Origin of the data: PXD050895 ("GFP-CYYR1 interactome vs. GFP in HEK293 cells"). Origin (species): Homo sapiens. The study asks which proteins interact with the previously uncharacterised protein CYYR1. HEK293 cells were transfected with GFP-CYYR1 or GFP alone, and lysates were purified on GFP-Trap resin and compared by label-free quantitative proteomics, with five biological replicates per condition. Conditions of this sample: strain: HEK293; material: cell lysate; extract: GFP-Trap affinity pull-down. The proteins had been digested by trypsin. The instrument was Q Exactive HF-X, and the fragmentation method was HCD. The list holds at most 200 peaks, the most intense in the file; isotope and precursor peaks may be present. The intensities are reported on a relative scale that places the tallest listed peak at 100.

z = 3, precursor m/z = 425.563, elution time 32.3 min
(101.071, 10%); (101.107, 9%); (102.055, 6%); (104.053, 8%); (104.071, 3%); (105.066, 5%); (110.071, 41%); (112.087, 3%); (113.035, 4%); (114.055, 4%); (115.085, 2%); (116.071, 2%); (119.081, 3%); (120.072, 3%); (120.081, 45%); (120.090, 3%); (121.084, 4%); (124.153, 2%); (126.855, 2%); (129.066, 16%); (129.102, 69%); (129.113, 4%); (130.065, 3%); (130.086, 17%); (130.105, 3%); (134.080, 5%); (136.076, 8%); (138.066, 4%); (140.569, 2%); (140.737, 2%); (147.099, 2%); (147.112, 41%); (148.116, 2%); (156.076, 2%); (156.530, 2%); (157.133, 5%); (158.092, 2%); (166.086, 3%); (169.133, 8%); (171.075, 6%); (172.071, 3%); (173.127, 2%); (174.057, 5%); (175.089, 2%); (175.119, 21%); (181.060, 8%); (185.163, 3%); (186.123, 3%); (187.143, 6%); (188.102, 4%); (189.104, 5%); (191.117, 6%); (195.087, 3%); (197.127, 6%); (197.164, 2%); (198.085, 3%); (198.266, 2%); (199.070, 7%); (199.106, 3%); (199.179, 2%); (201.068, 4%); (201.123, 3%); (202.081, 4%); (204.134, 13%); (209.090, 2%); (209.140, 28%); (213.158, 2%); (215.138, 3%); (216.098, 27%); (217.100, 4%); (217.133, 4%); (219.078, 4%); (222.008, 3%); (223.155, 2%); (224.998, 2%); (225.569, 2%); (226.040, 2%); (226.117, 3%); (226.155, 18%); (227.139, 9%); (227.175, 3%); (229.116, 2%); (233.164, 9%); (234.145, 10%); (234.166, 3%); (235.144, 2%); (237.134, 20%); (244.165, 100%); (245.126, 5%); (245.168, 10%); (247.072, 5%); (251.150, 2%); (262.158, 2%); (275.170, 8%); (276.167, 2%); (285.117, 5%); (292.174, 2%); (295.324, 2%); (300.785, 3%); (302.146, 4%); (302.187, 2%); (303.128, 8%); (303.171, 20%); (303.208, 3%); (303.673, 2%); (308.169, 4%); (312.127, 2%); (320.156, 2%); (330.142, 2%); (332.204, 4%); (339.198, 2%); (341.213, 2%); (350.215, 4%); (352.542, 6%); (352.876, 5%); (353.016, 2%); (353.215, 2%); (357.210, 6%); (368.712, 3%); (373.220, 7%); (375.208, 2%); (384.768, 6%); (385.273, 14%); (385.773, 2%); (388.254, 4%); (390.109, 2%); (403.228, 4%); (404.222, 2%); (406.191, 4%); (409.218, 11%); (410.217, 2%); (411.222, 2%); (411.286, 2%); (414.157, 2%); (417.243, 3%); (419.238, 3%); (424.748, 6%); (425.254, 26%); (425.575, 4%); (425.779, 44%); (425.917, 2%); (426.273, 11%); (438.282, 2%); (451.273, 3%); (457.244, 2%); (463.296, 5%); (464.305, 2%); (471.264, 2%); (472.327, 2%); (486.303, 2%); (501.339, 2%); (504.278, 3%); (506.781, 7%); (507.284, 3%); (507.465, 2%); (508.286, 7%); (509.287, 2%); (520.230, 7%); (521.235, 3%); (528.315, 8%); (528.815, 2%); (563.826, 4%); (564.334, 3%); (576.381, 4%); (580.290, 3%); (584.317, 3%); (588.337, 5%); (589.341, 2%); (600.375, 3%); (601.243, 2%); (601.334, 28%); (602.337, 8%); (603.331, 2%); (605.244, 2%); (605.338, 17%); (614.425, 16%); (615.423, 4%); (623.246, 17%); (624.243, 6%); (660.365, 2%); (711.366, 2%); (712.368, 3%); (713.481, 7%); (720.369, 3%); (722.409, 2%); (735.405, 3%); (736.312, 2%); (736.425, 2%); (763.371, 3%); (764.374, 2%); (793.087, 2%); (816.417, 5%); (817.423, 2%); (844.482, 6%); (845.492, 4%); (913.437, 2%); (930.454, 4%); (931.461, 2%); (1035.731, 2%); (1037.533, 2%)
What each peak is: y1 at 147.112 | y2 at 244.165 | y5 at 600.375 | y7 at 844.482 | b2 at 216.098 | b3 at 303.128 | y1-H2O at 129.102 | y1-NH3 at 130.086 | y2-H2O at 226.155 | y2-NH3 at 227.139 | y5-NH3²⁺ at 292.174 | b2-H2O at 198.085 | b2-NH3 at 199.070 | b3-H2O at 285.117 | b4-NH3 at 414.157 | a2 at 188.102 | NSQ-H2O internal at 312.127 | NSQ internal at 330.142 | KLD internal at 357.210 | PFK internal at 373.220 | PFKL internal at 486.303 | FKLD internal at 504.278 | PFKLD internal at 601.334 | immonium Q at 101.071 | immonium K at 101.107 | immonium F at 120.081 | immonium F iso1 at 121.084 | y1 iso1 at 148.116 | b2 iso1 at 217.100 | y2 iso1 at 245.168 | PFKLD internal iso1 at 602.337 | y7 iso1 at 845.492
Best hit: TNSQPFKLDPK
P(correct): 99%
Elemental formula: C57H91N15O18; Calculated mass: 1273.6667 Da; Share of listed intensity explained: 36%; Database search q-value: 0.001; Observed mass: 1273.667 Da; Order not fixed by the main ion series: T1-N2, P5-F6, K7-D9
Further peaks fit a co-eluting peptide: HVLLLAGK (2+), giving y2 at 204.134 | b2 at 237.134 | y3 at 275.170 | b3 at 350.215 | y4 at 388.254 | y5 at 501.339 | b5 at 576.381 | y6 at 614.425